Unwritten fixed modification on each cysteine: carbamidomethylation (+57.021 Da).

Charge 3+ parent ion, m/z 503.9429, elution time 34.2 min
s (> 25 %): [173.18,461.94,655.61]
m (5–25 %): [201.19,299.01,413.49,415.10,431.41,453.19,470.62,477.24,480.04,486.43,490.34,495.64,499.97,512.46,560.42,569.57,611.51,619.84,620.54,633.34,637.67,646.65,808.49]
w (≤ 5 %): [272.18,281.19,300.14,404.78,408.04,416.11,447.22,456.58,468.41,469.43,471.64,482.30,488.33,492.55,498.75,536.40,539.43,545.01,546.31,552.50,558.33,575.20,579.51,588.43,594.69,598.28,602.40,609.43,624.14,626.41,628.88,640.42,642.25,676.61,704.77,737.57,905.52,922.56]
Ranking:
1) TVATNTPPSPGVGRR (99%)
Mass error: +0.6 ppm
Explained intensity: 53%
Measured neutral mass: 1508.807 Da
Stretches of unproven order: T1-V2, N5-T6, P7-R15
Matched peaks: 922.56 = y(9)+ | 461.94 = y(9)++ | 569.57 = y(11)++ | 619.84 = y(12)++ | 655.61 = y(13)++ | 201.19 = b(2)+ | 272.18 = b(3)+ | 588.43 = b(6)+ | 808.49 = y(8)-NH3+ | 173.18 = a(2)+ | 453.19 = y(9)-H2O++ or y(9)-NH3++ | 512.46 = y(10)++ or b(11)++ | 646.65 = y(13)-H2O++ or y(13)-NH3++

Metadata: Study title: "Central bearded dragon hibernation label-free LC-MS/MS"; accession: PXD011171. The biological source of the sample is Pogona vitticeps. The study profiles transcriptome and proteome changes across the hibernation season in a reptile, the central bearded dragon. Brain, heart and skeletal muscle were taken from three male animals per time point; proteomics compared late hibernation with 2 months post-arousal using label-free quantification. The digest was prepared with trypsin. Note that the instrument was Orbitrap Fusion Lumos. MS2 resolution: low (0.5 m/z tolerance).